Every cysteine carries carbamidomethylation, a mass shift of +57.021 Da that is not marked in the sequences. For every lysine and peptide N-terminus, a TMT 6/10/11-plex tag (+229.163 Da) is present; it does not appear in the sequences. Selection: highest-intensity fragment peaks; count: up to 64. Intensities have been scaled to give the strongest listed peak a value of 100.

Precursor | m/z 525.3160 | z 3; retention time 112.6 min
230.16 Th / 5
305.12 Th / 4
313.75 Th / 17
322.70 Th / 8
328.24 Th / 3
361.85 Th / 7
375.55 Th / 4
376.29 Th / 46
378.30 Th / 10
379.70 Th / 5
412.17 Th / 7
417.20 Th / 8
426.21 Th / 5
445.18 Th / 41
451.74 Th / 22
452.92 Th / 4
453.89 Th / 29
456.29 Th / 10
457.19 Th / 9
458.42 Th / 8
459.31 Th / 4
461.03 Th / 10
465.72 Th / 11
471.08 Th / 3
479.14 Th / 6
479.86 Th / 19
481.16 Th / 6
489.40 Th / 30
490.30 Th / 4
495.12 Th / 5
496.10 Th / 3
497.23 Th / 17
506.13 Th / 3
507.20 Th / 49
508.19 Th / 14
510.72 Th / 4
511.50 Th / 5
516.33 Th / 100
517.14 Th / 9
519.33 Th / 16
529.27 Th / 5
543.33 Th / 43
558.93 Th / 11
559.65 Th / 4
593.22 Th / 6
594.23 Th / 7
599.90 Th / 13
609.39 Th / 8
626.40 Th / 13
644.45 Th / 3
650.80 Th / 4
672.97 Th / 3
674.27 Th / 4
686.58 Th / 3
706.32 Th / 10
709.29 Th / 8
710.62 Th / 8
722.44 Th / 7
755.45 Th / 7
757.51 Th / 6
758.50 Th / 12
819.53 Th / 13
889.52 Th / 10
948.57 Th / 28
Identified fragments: 376.29 is y1+, 543.33 is b7++, 489.40 is y2+, 948.57 is b6+, 313.75 is y3++, 519.33 is prec-H2O+++, 626.40 is y3+, 819.53 is b5+, 599.90 is b8++, 558.93 is y7++, 465.72 is b6-H2O++, 706.32 is b4+, 378.30 is y4++, 609.39 is y3-NH3+, 755.45 is y4+, 490.30 is y2+ 13C
Call: LDTFLEHIK
Est. probability: 0.99
Mods: only the fixed ones | Calculated mass: 1572.9281 Da | Intensity explained: 35% | Bonds covered: 6 of 8 | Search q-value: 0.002 | Organism: Homo sapiens | Measured neutral mass: 1572.926 Da | Order not shown by the fragments: L1-D2, T3-F4

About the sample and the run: The material is from Homo sapiens. Sample details: fraction: 2. Enzyme: trypsin. The mass spectrometer used was Orbitrap Fusion Lumos, with CID as the fragmentation method. Fragments were measured at unit resolution, so match them within 0.5 m/z.